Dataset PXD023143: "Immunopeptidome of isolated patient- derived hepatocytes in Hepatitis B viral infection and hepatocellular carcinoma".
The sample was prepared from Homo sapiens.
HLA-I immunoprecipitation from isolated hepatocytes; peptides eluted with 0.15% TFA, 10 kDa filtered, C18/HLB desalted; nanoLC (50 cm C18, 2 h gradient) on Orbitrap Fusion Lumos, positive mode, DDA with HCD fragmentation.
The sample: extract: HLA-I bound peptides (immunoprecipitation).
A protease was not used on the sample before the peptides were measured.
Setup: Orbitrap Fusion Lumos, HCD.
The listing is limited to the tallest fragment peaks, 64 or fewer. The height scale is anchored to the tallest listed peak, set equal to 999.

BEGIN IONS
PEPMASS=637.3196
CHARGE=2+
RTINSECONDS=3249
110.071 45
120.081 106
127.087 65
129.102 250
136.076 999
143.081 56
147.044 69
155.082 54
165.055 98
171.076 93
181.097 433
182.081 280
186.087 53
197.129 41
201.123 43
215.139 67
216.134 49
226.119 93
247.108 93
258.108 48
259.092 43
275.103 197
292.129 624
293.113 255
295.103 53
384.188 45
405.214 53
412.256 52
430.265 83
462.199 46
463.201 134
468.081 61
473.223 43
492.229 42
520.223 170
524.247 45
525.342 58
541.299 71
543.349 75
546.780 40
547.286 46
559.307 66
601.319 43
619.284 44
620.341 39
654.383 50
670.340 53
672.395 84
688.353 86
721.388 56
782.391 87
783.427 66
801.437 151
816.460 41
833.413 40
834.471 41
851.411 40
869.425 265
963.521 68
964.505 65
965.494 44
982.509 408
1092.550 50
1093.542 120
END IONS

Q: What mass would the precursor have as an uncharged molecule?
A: 1272.625 Da, i.e. (m/z − 1.00728) × 2.

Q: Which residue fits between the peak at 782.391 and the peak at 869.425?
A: The gap comes to 87.034. The residue that fits is serine (S), residue mass 87.032.

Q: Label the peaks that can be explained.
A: Y immonium at 136.076, b2 at 292.129, y8 at 982.509, y1 at 182.081, y7 at 869.425, y2-H2O at 293.113, b2-NH3 at 275.103, y9-NH3 at 1093.542, y6 at 782.391, int(ISKT) at 430.265, b8 at 963.521, int(TI) at 215.139, y8-H2O at 964.505, b6 at 721.388, b3 at 405.214, b9 at 1092.550, int(SK) at 216.134, b9^2 13C at 547.286, int(TIEE) at 473.223, int(EE) at 259.092, int(IS) at 201.123, b7-H2O at 816.460, b7 at 834.471, int(TI-H2O) at 197.129, b9^2 at 546.780, y7-H2O at 851.411, b5 at 620.341

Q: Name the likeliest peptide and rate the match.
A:
1. YQISKTIEEY (confidence 99%)

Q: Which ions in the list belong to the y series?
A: y1, y6, y7 and y8.

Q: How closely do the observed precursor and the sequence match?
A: By calculation the m/z is 637.3192, which means an error of +0.7 ppm.

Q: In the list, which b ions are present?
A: b2, b3, b5, b6, b7, b8 and b9.